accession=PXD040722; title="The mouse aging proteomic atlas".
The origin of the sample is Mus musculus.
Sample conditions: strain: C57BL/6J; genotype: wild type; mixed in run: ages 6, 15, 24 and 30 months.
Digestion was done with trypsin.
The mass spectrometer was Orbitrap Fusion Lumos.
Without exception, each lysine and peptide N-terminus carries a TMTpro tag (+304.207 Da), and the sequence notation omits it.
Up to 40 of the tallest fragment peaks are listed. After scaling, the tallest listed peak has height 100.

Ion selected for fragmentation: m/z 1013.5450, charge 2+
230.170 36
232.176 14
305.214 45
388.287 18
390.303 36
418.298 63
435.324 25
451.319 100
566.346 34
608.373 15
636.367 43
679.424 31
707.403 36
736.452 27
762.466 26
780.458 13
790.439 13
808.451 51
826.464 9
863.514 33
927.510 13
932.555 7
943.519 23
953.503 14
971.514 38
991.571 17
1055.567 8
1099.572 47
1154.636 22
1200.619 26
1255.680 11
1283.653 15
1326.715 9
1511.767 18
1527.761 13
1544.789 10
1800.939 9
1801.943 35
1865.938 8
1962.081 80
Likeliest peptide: IW(diox)ATYQTM(ox)LDK
P(correct): 90%
PTMs: dioxidation on W2 and oxidation on M8
Calculated mass: 2025.0738 Da
Intensity explained: 75%
Backbone bonds with an ion: 10 of 10
Taxon: Mus musculus
Order taken from the database: none
Fragment assignments: cleaved tag at 305.21; a1 at 390.30; b1 at 418.30; y1 at 451.32; y2 at 566.35; a2 at 608.37; b2 at 636.37; y3 at 679.42; b3 at 707.40; y4-CH4SO at 762.47; a4 at 780.46; b4-H2O at 790.44; b4 at 808.45; y4 at 826.46; y5-CH4SO at 863.51; y5 at 927.51; a5 at 943.52; b5-H2O at 953.50; b5 at 971.51; y6-CH4SO at 991.57; y6 at 1055.57; b6 at 1099.57; y7-CH4SO at 1154.64; b7 at 1200.62; y8-CH4SO at 1255.68; b8-CH4SO at 1283.65; y9-CH4SO at 1326.72; b10-CH4SO at 1511.77; y10-CH4SO at 1544.79